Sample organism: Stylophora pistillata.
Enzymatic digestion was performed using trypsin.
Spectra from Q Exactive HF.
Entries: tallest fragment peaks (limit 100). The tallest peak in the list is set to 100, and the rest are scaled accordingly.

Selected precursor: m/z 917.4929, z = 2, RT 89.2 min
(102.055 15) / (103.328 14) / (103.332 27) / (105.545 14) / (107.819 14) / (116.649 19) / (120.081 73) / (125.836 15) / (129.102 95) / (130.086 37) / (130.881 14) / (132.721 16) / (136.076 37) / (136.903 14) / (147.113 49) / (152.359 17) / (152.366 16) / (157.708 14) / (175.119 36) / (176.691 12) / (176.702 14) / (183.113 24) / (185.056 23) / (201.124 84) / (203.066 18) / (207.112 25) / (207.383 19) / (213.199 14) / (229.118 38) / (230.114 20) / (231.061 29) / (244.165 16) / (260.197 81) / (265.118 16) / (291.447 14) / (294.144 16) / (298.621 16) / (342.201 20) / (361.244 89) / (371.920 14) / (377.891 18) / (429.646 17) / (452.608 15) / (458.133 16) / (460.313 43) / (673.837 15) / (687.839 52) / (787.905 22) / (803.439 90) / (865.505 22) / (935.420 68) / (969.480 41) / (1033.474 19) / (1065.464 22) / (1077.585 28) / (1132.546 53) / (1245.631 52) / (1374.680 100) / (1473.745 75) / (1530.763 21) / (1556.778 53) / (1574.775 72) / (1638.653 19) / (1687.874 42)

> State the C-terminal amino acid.
Lysine (K).

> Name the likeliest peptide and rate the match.
IDIVC(cam)RPDYIEVTLK (prob. 0.99)

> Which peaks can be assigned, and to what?
y1 (147.113); y2 (260.197); y3 (361.244); y4 (460.313); y7 (865.505); y9 (1077.585); y13++ (803.439); b2 (229.118); b3 (342.201); b8 (969.480); b9 (1132.546); b10 (1245.631); b11 (1374.680); b11++ (687.839); b12 (1473.745); b13 (1574.775); b13++ (787.905); b14 (1687.874); y1-H2O (129.102); y1-NH3 (130.086); b13-H2O (1556.778); a2 (201.124); Imm-E (102.055); Imm-Y (136.076)

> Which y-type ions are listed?
y1, y2, y3, y4, y7, y9 and y13.

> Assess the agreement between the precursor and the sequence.
Theoretical m/z 917.4926; mass error +0.3 ppm.

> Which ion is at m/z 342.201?
The peak at m/z 342.201 comes from b3, that is, the first 3 residues (IDI), charge 1+.

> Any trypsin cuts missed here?
No missed cleavages.